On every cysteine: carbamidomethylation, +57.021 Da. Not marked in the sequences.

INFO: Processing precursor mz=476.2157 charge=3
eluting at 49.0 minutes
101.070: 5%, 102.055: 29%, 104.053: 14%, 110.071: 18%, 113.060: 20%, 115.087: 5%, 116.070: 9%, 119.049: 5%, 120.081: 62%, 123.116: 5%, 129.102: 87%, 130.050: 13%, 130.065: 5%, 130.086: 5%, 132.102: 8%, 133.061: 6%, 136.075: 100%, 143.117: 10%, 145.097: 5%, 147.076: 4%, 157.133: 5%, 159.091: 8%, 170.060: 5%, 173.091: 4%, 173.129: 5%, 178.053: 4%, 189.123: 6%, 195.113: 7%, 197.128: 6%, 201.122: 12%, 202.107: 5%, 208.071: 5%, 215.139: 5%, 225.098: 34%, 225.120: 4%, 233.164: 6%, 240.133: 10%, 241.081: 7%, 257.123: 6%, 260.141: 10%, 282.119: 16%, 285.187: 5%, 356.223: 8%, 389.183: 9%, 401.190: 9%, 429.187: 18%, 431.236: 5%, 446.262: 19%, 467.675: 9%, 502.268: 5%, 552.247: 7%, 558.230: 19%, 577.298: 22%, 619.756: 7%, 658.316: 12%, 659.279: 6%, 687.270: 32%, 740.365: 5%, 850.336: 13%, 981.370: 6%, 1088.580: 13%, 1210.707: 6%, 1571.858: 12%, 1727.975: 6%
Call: SHGFEEYMKELG
Estimated confidence: 99%
Modified residues: none
Elemental formula: C63H91N15O21S
Bond coverage: 8 of 11
Protein: Fatty acid-binding protein 5 (Fabp5, Q05816)
Position in protein: 16-27
Fragment annotation:
101.070: 5% <unknown>, 102.055: 29% <imm. E>, 104.053: 14% <imm. M>, 110.071: 18% <imm. H>, 113.060: 20% <unknown>, 115.087: 5% <unknown>, 116.070: 9% <unknown>, 119.049: 5% <unknown>, 120.081: 62% <imm. F>, 123.116: 5% <unknown>, 129.102: 87% <unknown>, 130.050: 13% <unknown>, 130.065: 5% <unknown>, 130.086: 5% <unknown>, 132.102: 8% <unknown>, 133.061: 6% <unknown>, 136.075: 100% <imm. Y>, 143.117: 10% <unknown>, 145.097: 5% <unknown>, 147.076: 4% <unknown>, 157.133: 5% <unknown>, 159.091: 8% <unknown>, 170.060: 5% <unknown>, 173.091: 4% <unknown>, 173.129: 5% <unknown>, 178.053: 4% <unknown>, 189.123: 6% <y2>, 195.113: 7% <unknown>, 197.128: 6% <unknown>, 201.122: 12% <unknown>, 202.107: 5% <unknown>, 208.071: 5% <unknown>, 215.139: 5% <unknown>, 225.098: 34% <b2>, 225.120: 4% <unknown>, 233.164: 6% <unknown>, 240.133: 10% <unknown>, 241.081: 7% <unknown>, 257.123: 6% <unknown>, 260.141: 10% <internal MK>, 282.119: 16% <b3>, 285.187: 5% <unknown>, 356.223: 8% <unknown>, 389.183: 9% <internal MKE>, 401.190: 9% <a4>, 429.187: 18% <b4>, 431.236: 5% <unknown>, 446.262: 19% <y4>, 467.675: 9% <unknown>, 502.268: 5% <internal MKEL>, 552.247: 7% <internal EYMK>, 558.230: 19% <b5>, 577.298: 22% <y5>, 619.756: 7% <b10^2>, 658.316: 12% <unknown>, 659.279: 6% <a6>, 687.270: 32% <b6>, 740.365: 5% <y6>, 850.336: 13% <b7>, 981.370: 6% <b8>, 1088.580: 13% <unknown>, 1210.707: 6% <unknown>, 1571.858: 12% <unknown>, 1727.975: 6% <unknown>

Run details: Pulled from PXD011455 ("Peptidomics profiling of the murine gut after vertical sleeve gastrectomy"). Source species: Mus musculus. The sample: extract: 80% acetonitrile supernatant, HLB solid phase extraction, reduced and alkylated peptides. The peptides were measured without protease digestion. The mass spectrometer was Q Exactive.